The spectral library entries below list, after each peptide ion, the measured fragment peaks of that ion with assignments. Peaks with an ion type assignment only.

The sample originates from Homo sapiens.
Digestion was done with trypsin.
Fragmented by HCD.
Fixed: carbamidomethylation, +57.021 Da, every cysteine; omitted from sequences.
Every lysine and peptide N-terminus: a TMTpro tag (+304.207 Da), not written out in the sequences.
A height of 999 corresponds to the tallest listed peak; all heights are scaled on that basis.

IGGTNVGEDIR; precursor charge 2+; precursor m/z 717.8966
158.092 32 y1-NH3+
175.119 192 y1+
271.176 51 y2-NH3+
288.202 999 y2+
305.214 54 cleaved tag
386.203 21 y3-NH3+
390.304 70 a1+
403.229 55 y3+
418.299 113 b1+
475.321 26 b2+
532.342 26 b3+
589.292 26 y5+
633.389 38 b4+
688.362 29 y6+
747.432 109 b5+
785.376 22 y7-NH3+
818.505 23 a6+
846.501 50 b6+
960.471 29 y9+
1017.493 155 y10+
1032.563 23 b8+
1130.572 44 b9-NH3+
1147.591 151 b9+
Estimated confidence: 0.99